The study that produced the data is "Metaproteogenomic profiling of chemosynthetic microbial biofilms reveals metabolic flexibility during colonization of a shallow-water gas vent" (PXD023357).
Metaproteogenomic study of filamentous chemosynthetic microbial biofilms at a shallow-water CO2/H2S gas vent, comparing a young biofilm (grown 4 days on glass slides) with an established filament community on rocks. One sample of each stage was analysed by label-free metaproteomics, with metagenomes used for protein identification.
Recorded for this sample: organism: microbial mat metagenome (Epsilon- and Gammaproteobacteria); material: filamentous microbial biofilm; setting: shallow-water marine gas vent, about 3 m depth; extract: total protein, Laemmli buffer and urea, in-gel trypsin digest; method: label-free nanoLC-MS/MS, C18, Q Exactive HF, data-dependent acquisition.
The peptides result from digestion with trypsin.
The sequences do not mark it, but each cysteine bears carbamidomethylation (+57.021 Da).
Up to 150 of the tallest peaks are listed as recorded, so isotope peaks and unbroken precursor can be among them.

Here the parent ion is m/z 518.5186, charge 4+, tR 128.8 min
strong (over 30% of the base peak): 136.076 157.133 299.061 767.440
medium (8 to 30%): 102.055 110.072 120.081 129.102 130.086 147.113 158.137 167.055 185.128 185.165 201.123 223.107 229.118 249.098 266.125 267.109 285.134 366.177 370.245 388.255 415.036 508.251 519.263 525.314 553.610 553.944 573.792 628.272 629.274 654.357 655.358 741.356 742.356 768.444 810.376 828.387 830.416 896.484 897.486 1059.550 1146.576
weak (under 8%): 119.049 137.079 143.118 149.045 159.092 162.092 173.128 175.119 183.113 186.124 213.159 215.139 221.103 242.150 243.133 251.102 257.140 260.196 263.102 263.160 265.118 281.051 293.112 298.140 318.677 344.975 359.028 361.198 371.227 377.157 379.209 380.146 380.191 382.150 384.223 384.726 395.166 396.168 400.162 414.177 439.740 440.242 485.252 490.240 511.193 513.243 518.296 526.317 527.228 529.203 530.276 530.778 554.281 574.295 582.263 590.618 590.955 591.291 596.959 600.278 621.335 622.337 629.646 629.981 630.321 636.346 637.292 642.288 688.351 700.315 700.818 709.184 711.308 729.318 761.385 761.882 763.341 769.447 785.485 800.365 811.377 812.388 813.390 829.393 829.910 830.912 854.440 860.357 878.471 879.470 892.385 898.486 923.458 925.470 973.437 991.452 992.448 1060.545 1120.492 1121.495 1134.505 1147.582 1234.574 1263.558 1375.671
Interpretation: ALVEHFDISYELEHQIK [very high, 99%]
Matched intensity: 72%; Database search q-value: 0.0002; Neutral mass: 2070.045 Da
Identified fragments: imm(E) = 102.055 | imm(H) = 110.072 | imm(F) = 120.081 | y1-H2O = 129.102 | y1-NH3 = 130.086 | imm(Y) = 136.076 | imm(Y) isotope = 137.079 | y1 = 147.113 | a2 = 157.133 | a2 isotope = 158.137 | int(IS-CO) = 173.128 | int(IS-H2O) = 183.113 | b2 = 185.128 | int(LV-CO) = 185.165 | int(IS) = 201.123 | int(LV) = 213.159 | int(EL-CO) = 215.139 | int(SY-CO) = 223.107 | int(VE) = 229.118 | int(QI) = 242.150 | int(EL) = 243.133 | int(EH-H2O) = 249.098 | int(SY) = 251.102 | int(HF-CO) = 257.140 | y2 = 260.196 | int(FD) = 263.102 | y4²⁺ = 263.160 | int(YE-CO) = 265.118 | int(HQ) = 266.125 | int(EH) = 267.109 | int(HF) = 285.134 | int(YE) = 293.112 | y5-H2O²⁺ = 318.677 | int(VEH) = 366.177 | y3-H2O = 370.245 | y3-NH3 = 371.227 | int(EHQ-H2O) = 377.157 | int(HQI) = 379.209 | int(SYE) = 380.146 | int(LEH) = 380.191 | y6²⁺ = 384.223 | y6²⁺ isotope = 384.726 | y3 = 388.255 | int(EHQ) = 395.166 | int(EHF-H2O) = 396.168 | int(HFD) = 400.162 | int(EHF) = 414.177 | y7-H2O²⁺ = 439.740 | y7-H2O²⁺ isotope = 440.242 | int(LEHQ) = 508.251 | int(VEHF) = 513.243 | y4 = 525.314 | y4 isotope = 526.317 | int(EHFD) = 529.203 | y8²⁺ = 530.276 | y8²⁺ isotope = 530.778 | y13³⁺ = 553.610 | y13³⁺ isotope = 553.944 | y13³⁺ 2nd isotope = 554.281 | y9²⁺ = 573.792 | y9²⁺ isotope = 574.295 | y10-H2O²⁺ = 621.335 | y15³⁺ = 629.646 | y15³⁺ isotope = 629.981 | y15³⁺ 2nd isotope = 630.321 | y5-H2O = 636.346 | y5 = 654.357 | y5 isotope = 655.358 | y12²⁺ = 761.385 | y12²⁺ isotope = 761.882 | y6 = 767.440 | y6 isotope = 768.444 | y6 2nd isotope = 769.447 | y13²⁺ = 829.910 | y13²⁺ isotope = 830.416 | y13²⁺ 2nd isotope = 830.912 | y7-H2O = 878.471 | y7-H2O isotope = 879.470 | y7 = 896.484 | a8 = 897.486 | a8 isotope = 898.486 | b8 = 925.470 | y8 = 1059.550 | y8 isotope = 1060.545 | y9 = 1146.576 | y9 isotope = 1147.582